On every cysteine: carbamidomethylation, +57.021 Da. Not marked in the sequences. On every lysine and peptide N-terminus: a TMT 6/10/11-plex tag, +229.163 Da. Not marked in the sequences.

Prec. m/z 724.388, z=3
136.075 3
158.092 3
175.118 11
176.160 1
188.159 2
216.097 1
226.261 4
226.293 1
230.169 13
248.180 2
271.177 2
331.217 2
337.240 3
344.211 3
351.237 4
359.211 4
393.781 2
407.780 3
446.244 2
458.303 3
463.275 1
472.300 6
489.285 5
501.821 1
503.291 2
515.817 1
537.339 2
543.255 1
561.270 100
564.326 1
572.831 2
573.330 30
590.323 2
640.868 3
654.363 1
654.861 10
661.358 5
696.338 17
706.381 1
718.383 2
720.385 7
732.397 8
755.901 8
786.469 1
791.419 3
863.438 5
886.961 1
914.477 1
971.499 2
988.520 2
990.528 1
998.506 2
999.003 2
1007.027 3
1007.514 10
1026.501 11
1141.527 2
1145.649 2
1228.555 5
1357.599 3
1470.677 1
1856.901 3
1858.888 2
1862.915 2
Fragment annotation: y1 = 175.118, y4 = 503.291, y5 = 590.323, y6 = 661.358, y7 = 732.397, y8 = 863.438, y9 = 1026.501, y10 = 1141.527, y11 = 1228.555, y12 = 1357.599, y13 = 1470.677, y14^2 = 914.477, b1 = 344.211, b2^2 = 351.237, b3^2 = 407.780, b4^2 = 472.300, b5^2 = 515.817, b6 = 1145.649, b6^2 = 573.330, b7^2 = 654.861, b8^2 = 720.385, b9^2 = 755.901, b10^2 = 791.419, y1-17 = 158.092, y2-17 = 271.177, b6-18^2 = 564.326, precursor-18^3 = 718.383, int. SQ = 216.097, immonium Y = 136.075, cleaved tag = 230.169
Proposed peptide: NKLESDYMAASSQLR
Est. probability: 99%
Alternative assignments: none found
Mods: only the fixed ones
Monoisotopic mass: 2170.1458 Da
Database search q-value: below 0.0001
Protein: Structural maintenance of chromosomes protein 5 (SMC5, Q8IY18)
Protein positions: 782-796
Order not fixed by the main ion series: S12-L14

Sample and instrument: The sample comes from Homo sapiens. Experimental condition: strain: SaOS-2; material: osteosarcoma cells; tmt mix: MST4 overexpression and empty vector control, three replicates each. Protease for the digest: trypsin. Peptides were fragmented with HCD and the spectra were recorded on Orbitrap Fusion.